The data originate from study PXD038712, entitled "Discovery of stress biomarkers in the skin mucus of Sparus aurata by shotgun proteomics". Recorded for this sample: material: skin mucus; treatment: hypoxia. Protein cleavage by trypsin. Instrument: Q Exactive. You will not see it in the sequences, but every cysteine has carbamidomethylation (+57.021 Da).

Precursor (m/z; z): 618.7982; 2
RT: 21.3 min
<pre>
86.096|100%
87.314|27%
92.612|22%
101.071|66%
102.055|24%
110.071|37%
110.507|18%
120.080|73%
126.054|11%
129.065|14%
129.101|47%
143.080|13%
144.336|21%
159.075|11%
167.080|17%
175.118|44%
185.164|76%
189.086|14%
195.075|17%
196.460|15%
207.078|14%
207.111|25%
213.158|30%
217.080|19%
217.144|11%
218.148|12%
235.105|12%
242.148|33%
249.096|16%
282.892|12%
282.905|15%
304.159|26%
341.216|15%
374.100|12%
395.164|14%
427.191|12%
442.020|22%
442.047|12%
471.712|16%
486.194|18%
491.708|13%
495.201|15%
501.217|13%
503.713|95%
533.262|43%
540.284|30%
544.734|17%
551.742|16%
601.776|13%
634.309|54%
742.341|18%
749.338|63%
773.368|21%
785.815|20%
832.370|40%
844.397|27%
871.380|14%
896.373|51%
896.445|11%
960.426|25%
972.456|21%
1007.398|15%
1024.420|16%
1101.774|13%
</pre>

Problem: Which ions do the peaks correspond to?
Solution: 175.118 (y1), 304.159 (y2), 533.262 (y4), 634.309 (y5), 749.338 (y6), 896.373 (y7), 1024.420 (y8), 213.158 (b2), 341.216 (b3), 832.370 (y7-CH4SO), 960.426 (y8-CH4SO), 1007.398 (y8-NH3), 503.713 (y8-H2O++), 185.164 (a2), 86.096 (Imm-L/I), 101.071 (Imm-Q), 102.055 (Imm-E)

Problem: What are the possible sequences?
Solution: VLQM[Oxidation]DTTQER
Confidence in the match: firm, 99%